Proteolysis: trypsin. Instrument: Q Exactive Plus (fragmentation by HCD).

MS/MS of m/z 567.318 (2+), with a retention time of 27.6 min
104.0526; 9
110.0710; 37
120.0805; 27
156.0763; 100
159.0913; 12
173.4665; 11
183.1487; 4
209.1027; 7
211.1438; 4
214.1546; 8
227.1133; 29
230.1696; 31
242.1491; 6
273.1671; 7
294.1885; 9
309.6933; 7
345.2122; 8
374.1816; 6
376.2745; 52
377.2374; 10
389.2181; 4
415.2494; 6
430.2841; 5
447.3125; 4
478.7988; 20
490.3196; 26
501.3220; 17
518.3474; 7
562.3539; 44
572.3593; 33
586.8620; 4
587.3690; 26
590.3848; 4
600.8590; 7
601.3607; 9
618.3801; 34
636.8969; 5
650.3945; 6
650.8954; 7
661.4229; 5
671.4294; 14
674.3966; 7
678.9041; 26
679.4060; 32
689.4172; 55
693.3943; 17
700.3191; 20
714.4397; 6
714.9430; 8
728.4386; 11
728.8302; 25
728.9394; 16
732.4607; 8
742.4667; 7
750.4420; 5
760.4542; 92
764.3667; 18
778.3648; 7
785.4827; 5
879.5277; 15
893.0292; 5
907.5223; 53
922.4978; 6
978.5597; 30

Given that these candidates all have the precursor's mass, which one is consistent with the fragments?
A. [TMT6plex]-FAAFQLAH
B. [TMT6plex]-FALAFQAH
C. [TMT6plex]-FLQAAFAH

C ([TMT6plex]-FLQAAFAH). Matched b and y ions per candidate: 5 for A, 5 for B and 10 for C.

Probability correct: 99%
Peaks accounted for: 110.0710 (imm H), 120.0805 (imm F), 156.0763 (y1), 209.1027 (y2-H2O), 214.1546 (internal LQ-CO), 227.1133 (y2), 230.1696 (whole tag), 242.1491 (internal LQ), 374.1816 (y3), 377.2374 (b1), 490.3196 (b2), 590.3848 (a3), 618.3801 (b3), 661.4229 (a4), 689.4172 (b4), 732.4607 (a5), 760.4542 (b5), 879.5277 (a6), 907.5223 (b6), 978.5597 (b7)